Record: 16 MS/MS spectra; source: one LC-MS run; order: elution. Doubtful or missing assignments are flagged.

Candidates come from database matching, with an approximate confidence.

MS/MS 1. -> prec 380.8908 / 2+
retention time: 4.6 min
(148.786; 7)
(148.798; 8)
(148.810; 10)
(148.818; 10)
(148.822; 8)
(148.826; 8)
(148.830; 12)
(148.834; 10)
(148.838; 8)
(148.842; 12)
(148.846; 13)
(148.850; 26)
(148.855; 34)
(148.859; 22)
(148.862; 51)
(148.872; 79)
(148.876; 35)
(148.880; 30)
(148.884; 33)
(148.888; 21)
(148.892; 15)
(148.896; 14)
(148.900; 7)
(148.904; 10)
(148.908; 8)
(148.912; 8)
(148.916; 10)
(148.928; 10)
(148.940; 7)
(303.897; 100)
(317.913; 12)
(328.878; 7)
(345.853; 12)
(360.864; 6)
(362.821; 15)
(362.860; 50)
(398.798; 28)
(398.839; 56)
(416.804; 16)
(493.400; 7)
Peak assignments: no ion series assigned
Top hit: not identified

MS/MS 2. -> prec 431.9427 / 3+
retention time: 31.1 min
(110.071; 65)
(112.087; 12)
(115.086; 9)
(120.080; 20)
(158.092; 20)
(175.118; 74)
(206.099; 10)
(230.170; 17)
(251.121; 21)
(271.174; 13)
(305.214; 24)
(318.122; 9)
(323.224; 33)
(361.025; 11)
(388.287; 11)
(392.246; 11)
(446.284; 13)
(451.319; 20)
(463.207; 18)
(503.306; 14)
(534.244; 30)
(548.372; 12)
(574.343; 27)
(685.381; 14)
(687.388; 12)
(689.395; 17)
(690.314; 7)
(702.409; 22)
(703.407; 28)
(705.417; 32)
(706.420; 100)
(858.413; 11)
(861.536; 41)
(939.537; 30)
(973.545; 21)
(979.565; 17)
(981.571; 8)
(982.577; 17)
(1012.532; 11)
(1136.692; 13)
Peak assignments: no ion series assigned
Top hit: unidentified

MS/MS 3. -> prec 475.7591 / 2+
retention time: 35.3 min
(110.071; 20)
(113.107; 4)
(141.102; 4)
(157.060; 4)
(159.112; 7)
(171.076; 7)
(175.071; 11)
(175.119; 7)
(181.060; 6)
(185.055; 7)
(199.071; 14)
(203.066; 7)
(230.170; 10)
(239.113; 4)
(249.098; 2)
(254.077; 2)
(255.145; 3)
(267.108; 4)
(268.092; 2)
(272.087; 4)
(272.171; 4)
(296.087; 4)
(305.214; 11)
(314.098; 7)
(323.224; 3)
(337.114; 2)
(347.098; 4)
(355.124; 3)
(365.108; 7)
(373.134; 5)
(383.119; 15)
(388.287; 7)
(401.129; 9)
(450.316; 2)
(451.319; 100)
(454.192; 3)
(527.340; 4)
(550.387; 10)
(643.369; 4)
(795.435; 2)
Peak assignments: no ion series assigned
Top hit: no peptide assigned

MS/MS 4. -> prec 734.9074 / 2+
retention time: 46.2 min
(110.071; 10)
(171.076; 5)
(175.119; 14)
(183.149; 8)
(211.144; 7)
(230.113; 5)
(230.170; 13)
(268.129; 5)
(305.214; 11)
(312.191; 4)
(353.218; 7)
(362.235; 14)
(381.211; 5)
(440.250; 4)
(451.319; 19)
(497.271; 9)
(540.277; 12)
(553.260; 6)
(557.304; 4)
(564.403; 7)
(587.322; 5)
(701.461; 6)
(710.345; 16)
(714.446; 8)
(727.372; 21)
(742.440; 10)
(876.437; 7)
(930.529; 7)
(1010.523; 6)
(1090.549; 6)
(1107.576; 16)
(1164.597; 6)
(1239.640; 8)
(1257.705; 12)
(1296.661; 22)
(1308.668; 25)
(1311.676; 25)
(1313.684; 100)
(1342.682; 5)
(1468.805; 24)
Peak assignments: no ion series assigned
Top hit: not identified

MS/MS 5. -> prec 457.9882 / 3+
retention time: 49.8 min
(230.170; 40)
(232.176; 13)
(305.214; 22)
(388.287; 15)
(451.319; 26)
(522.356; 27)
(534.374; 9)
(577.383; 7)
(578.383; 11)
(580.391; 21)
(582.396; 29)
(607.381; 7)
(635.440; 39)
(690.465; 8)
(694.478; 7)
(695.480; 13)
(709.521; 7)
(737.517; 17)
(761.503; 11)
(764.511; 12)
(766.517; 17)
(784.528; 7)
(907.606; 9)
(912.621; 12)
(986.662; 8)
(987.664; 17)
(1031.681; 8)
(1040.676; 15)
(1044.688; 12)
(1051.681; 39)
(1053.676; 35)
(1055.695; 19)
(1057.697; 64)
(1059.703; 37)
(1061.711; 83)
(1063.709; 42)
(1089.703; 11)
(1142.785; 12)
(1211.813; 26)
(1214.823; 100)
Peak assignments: no ion series assigned
Top hit: unknown

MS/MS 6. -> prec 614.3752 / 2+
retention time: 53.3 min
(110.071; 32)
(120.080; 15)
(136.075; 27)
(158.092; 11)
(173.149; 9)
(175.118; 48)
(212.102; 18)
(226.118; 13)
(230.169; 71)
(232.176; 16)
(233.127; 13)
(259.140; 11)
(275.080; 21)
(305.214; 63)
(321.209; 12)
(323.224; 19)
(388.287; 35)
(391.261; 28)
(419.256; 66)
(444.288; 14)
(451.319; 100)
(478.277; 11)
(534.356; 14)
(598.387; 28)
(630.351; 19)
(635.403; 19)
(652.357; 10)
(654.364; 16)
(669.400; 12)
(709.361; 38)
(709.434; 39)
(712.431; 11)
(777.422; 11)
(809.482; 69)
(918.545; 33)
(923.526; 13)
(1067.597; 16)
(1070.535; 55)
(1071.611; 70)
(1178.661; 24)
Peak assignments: no ion series assigned
Top hit: unassigned

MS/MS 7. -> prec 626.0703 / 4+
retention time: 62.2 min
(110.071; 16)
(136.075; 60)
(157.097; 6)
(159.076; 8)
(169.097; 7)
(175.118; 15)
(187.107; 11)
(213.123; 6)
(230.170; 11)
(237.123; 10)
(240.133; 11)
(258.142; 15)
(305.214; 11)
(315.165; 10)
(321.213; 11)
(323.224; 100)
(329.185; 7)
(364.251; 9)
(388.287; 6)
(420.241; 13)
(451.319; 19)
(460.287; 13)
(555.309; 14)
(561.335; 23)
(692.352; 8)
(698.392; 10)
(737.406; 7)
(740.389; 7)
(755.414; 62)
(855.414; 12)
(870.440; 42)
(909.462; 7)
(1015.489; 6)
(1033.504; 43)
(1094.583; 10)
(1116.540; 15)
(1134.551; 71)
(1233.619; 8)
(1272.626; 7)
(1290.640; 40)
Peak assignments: no ion series assigned
Top hit: unassigned

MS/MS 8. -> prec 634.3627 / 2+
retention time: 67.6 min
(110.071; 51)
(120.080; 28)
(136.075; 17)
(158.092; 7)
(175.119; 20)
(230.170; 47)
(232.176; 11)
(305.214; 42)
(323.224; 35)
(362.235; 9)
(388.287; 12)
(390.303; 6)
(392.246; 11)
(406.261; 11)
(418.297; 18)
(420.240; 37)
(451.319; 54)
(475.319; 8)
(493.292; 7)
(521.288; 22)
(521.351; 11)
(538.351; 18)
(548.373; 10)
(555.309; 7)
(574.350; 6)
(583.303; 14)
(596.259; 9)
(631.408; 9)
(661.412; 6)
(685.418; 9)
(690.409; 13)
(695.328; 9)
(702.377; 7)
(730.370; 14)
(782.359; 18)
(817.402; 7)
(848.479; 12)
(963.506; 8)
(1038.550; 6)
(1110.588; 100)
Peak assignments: no ion series assigned
Top hit: not identified

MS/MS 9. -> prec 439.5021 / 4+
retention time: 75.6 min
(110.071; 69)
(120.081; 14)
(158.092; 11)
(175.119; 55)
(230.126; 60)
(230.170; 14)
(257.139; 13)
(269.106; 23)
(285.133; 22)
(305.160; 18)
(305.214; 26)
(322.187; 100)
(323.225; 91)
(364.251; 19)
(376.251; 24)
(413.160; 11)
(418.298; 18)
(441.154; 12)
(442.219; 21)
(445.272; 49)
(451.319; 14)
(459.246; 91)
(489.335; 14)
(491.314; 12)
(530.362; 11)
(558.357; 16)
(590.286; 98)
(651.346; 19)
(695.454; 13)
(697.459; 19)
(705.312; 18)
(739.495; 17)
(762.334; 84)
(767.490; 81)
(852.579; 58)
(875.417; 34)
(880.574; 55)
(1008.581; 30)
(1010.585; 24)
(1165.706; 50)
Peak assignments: no ion series assigned
Top hit: no confident match

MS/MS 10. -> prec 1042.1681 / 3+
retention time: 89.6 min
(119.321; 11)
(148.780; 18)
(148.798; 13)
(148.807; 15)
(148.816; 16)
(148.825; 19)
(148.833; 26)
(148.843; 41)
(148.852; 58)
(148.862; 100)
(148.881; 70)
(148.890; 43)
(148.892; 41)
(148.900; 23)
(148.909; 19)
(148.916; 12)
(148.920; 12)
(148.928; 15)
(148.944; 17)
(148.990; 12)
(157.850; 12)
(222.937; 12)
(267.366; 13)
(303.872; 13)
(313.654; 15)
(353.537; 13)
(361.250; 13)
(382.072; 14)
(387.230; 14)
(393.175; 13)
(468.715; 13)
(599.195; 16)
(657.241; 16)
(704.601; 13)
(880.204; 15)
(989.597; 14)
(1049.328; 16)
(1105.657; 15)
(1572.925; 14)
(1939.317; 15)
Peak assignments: no ion series assigned
Top hit: not identified

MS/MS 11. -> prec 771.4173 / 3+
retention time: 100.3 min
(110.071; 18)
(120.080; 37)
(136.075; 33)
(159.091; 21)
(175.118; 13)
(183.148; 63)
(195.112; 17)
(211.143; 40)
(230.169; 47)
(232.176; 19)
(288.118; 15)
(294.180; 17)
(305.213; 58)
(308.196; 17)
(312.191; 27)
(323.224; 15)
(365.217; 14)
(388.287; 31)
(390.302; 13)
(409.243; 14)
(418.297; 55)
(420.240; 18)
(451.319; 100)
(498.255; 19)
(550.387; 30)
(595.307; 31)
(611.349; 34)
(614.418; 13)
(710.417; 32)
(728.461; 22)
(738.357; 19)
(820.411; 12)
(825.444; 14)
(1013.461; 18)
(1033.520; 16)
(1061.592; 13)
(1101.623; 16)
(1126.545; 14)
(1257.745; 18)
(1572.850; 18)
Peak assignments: no ion series assigned
Top hit: unassigned

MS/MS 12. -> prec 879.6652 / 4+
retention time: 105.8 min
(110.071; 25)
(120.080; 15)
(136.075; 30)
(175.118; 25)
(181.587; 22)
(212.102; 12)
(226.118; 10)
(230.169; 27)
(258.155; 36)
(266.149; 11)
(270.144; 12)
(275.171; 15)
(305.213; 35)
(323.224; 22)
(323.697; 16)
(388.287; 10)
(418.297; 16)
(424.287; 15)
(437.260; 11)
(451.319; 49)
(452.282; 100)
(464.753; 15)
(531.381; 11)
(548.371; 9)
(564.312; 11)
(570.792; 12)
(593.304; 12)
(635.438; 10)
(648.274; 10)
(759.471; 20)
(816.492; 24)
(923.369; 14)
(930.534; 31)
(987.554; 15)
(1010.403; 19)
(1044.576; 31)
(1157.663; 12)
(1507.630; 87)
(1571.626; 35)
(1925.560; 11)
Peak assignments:
  175.118 y1
  1571.626 y15
  452.282 b1
  759.471 b4
  816.492 b5
  930.534 b7
  987.554 b8
  1044.576 b9
  1157.663 b10
  1507.630 y15-CH4SO
  424.287 a1
  266.149 internal-PPA
  270.144 internal-PAT
  120.080 F immonium
  136.075 Y immonium
  305.213 intact tag
Top hit: [TMTpro]-FPPLGGGGGIGYEANPGVPPATM[Oxidation]SGSMMGSDMR
Probability: 30%
Also possible: [TMTpro]-FPPLGGGGGIGYEANPGVPPATMSGSMM[Oxidation]GSDMR (25%); [TMTpro]-FPPLGGGGGIGYEANPGVPPATMSGSM[Oxidation]MGSDMR (20%); [TMTpro]-FPPLGGGGGIGYEANPGVPPATMSGSMMGSDM[Oxidation]R (15%)
The fragments leave the site open.

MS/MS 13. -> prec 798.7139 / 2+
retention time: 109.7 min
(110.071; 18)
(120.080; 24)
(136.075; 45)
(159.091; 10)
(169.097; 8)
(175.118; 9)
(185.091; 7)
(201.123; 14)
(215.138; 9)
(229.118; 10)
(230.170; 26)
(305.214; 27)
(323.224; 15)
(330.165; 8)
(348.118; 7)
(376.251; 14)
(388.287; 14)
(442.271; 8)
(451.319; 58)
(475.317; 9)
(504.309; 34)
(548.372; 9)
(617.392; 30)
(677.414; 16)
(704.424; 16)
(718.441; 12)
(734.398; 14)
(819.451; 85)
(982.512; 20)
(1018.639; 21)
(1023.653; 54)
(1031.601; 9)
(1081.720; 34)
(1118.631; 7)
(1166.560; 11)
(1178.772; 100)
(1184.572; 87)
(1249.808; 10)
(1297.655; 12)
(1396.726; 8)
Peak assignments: no ion series assigned
Top hit: unassigned

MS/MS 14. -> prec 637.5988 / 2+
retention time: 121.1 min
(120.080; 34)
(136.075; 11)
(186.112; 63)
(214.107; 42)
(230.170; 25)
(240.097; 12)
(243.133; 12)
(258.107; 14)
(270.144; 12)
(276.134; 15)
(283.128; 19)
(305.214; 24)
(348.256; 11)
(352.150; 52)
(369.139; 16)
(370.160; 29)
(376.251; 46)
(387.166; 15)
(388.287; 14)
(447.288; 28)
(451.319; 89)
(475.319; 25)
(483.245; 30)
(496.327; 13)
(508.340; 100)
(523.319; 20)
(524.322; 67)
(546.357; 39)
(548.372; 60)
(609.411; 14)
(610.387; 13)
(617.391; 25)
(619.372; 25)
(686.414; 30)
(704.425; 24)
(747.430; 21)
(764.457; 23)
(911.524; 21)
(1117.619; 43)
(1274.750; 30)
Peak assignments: no ion series assigned
Top hit: not identified

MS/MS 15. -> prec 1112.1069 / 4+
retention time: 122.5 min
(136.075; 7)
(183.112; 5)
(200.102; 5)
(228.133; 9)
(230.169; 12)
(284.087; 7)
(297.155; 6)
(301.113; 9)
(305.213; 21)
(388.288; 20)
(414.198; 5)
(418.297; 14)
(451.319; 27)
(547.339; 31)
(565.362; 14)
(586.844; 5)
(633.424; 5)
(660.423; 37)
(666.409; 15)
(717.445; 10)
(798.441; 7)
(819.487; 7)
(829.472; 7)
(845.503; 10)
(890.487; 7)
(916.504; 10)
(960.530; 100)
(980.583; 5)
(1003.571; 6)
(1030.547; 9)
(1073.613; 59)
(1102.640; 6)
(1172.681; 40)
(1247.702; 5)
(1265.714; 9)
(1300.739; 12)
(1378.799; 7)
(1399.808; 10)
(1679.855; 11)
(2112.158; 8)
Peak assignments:
  451.319 y1
  565.362 y2
  666.409 y3
  829.472 y4
  916.504 y5
  1030.547 y6
  1679.855 y11
  2112.158 y12
  418.297 b1
  547.339 b2
  660.423 b3
  717.445 b4
  845.503 b5
  960.530 b6
  1073.613 b7
  1172.681 b8
  1300.739 b9
  1399.808 b10
  200.102 internal-AQ
  228.133 internal-VQ
  301.113 internal-GQD
  414.198 internal-IGQD
  633.424 internal-TVK[TMTpro]
  136.075 Y immonium
  305.213 intact tag
Top hit: [TMTpro]-LEIGQDLVQVSVAQYADTVK[TMTpro]PEFYLNSYTNK[TMTpro]
Probability: 99%
Modifications: a TMTpro tag on the N-terminus, a TMTpro tag on K20 and a TMTpro tag on K31

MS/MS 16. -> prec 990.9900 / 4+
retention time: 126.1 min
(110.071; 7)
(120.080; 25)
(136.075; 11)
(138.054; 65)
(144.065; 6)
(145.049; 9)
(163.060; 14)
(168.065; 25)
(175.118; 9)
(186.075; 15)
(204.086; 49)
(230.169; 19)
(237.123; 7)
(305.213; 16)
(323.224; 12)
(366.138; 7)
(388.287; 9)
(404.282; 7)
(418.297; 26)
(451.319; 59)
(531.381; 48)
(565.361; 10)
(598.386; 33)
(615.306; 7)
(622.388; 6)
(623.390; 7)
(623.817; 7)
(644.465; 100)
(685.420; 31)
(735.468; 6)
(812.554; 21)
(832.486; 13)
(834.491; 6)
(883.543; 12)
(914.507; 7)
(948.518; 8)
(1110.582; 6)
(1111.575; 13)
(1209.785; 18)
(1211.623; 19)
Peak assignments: no ion series assigned
Top hit: no reliable match

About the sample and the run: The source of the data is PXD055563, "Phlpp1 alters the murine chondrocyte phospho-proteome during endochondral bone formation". Organism(s): Mus musculus. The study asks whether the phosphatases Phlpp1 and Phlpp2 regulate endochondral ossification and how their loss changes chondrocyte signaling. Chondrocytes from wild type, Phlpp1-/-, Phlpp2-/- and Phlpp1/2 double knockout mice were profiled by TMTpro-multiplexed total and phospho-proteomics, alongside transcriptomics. Experimental condition: material: chondrocytes; extract: total protein (unenriched); fraction: 11. The sample was digested using trypsin. Spectrometer: Orbitrap Fusion Lumos.